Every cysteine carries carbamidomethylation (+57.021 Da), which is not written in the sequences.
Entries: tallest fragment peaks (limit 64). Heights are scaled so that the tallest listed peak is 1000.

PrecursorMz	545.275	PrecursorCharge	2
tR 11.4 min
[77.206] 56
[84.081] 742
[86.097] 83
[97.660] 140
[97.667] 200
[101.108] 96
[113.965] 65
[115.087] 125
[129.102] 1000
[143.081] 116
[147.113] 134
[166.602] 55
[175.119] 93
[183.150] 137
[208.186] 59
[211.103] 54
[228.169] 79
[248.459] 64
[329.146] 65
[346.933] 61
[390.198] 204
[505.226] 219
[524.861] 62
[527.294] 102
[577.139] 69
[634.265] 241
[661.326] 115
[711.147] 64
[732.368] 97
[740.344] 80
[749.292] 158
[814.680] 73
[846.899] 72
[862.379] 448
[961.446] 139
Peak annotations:
imm(K-NH3) 84.081
imm(L/I) 86.097
a1 101.108
y1-H2O 129.102
y1 147.113
b2 228.169
y4 390.198
y5 505.226
y6 634.265
b7-NH3 740.344
y7 749.292
y8 862.379
y9 961.446
Candidate peptides:
* KVLDEN(+0.98)GGEK	almost certain
Modified residues: deamidation on N6 | Share of listed intensity explained: 65% | Bond coverage: 7 of 9 | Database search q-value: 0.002 | Neutral mass: 1088.535 Da | Order taken from the database: G7-E9

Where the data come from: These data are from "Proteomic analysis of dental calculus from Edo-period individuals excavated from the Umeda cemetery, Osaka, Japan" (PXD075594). Calculus (<10 mg) decalcified with EDTA (Tryps-IN protocol); EDTA supernatant and washed pellet fractions digested with trypsin and Lys-C, C18 StageTip cleanup; LC-MS/MS on Orbitrap Q Exactive Plus. Experimental condition: organism: Homo sapiens; material: dental calculus (archaeological). Cleavage enzyme: trypsin. Precursors were fragmented using HCD; instrument: Q Exactive Plus.